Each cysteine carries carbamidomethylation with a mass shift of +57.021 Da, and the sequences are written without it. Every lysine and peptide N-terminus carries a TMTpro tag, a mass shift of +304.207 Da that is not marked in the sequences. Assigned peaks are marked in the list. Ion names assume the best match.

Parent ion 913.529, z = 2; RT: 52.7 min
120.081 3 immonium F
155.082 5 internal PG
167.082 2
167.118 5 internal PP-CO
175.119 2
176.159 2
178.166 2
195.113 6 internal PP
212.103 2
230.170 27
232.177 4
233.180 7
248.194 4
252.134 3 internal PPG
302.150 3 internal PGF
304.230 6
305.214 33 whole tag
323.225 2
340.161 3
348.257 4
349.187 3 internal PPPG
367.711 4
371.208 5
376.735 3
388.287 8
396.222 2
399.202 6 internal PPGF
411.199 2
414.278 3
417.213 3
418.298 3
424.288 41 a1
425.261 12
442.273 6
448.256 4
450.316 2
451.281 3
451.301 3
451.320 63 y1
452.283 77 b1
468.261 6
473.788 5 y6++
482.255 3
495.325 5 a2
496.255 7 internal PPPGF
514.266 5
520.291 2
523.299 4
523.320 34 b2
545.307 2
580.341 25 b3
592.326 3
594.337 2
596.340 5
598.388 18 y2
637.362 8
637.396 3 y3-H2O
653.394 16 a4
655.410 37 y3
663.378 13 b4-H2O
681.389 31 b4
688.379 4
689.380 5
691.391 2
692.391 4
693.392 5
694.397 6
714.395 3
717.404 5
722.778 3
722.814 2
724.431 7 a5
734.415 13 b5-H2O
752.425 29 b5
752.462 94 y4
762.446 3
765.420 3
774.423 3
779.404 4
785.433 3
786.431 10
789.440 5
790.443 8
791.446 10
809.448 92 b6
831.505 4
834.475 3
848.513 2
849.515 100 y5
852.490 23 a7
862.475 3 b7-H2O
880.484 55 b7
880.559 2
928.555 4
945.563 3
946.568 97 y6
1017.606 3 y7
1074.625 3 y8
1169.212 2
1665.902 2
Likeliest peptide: FAGTAGAPPPGFK - 99%
Modified residues: only the fixed ones
Elemental formula: C74[13C]14H134N16[15N]4O21
Share of listed intensity explained: 77%
Protein: Store-operated calcium entry-associated regulatory factor (Saraf, Q6AYN2)
Position in protein: 212-224
Protein's organism: Rattus norvegicus
Neutral mass: 1825.043 Da
Order taken from the database: none

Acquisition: Sample: Rattus norvegicus. Sample conditions: material: whole brain. Peptides were produced with trypsin as the protease. Precursors were fragmented using HCD; instrument: Orbitrap Fusion.